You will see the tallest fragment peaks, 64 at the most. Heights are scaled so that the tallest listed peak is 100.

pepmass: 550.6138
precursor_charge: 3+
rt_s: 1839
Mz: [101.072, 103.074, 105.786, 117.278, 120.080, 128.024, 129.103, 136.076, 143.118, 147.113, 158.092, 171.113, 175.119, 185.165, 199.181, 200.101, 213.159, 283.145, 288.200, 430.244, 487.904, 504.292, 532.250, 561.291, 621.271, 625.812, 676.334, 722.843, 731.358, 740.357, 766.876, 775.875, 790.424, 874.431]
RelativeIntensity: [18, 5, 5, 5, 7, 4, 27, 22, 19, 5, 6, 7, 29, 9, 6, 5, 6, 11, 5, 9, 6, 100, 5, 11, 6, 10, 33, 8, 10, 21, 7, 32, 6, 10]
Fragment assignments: 101.072 = Imm-Q; 120.080 = Imm-F; 143.118 = a2; 158.092 = y1-NH3; 171.113 = b2; 175.119 = y1; 430.244 = y7^2; 561.291 = y9^2; 625.812 = y10^2; 676.334 = b6; 731.358 = y12-H2O^2; 740.357 = y12^2; 766.876 = y13-H2O^2; 775.875 = y13^2
Sequences that fit:
1. VAQTEFDRQAEVTR, 99%
Modifications: none; Formula: C69H112N22O25; Precursor error: +1.6 ppm; Backbone bonds with an ion: 7 of 13; Precursor neutral mass: 1648.820 Da; Residues whose order the peaks leave open: Q3-T4, R8-T13

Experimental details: Material from Homo sapiens was analysed. Conditions of this sample: run type: fraction series; material: kidney cortex biopsy, pooled; fraction: gel slice 13. The protein sample was treated with trypsin for digestion. Which instrument? Q Exactive HF.